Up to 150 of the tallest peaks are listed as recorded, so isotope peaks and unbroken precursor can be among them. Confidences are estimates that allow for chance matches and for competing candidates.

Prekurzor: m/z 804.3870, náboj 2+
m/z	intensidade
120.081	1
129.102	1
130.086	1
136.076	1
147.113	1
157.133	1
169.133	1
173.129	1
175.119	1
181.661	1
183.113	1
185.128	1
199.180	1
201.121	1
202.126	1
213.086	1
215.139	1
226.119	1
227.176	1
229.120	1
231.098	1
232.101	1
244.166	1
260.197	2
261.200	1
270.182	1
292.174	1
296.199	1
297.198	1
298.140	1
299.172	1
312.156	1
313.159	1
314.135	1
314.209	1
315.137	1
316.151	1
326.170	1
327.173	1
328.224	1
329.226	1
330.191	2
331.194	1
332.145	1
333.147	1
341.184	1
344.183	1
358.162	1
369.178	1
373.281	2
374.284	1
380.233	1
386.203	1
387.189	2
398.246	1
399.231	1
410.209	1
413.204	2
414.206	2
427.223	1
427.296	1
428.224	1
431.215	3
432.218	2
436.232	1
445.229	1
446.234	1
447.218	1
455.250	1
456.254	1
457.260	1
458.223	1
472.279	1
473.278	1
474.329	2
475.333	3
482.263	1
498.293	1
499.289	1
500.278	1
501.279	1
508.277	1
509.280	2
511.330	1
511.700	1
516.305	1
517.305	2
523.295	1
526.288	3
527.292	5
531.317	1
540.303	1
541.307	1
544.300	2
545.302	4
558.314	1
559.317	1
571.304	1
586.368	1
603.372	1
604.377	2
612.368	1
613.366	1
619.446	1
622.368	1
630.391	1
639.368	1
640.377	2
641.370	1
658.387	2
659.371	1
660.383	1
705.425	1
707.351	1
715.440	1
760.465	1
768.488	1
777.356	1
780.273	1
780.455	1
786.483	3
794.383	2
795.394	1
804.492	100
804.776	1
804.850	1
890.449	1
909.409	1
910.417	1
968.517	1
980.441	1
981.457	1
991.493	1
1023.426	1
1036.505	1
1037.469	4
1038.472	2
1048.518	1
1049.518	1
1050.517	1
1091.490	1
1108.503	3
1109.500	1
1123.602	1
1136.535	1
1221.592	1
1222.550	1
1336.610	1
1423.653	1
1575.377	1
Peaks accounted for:
- y1, 175.12
- y3, 436.23
- y6, 707.35
- y7, 794.38
- y8, 909.41
- y9, 980.44
- y10, 1037.47
- y11, 1108.50
- y12, 1221.59
- y13, 1336.61
- y14, 1423.65
- b2, 185.13
- b4, 387.19
- b5, 500.28
- b6, 571.30
- y7-17, 777.36
- y11-17, 1091.49
- b4-18, 369.18
- b5-18, 482.26
- a2, 157.13
- a3, 244.17
- a5, 472.28
- internal LSD-18, 298.14
- internal LSD, 316.15
- Imm-F, 120.08
- a5+i, 473.28
- b5+i, 501.28
- y8+i, 910.42
- y10+i, 1038.47
- y11+i, 1109.50
Top hit: ALSDLAGADSGVDFNR
Reliability: firm, 99%
Mods: none
Molecular formula: C67H106N20O26
Calculated mass: 1606.7587 Da
Mass error: +0.5 ppm
Explained intensity: 12%
Bonds covered: 11 of 15
Organism: Mycobacterium tuberculosis
Measured neutral mass: 1606.759 Da
Order not shown by the fragments: A1-L2, G11-D13, F14-N15

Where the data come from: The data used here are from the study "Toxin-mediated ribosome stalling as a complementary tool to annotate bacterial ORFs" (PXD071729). The sample originates from Mycobacterium tuberculosis H37Rv. The peptides come from proteins digested with trypsin. What were the spectra measured on? Orbitrap Eclipse.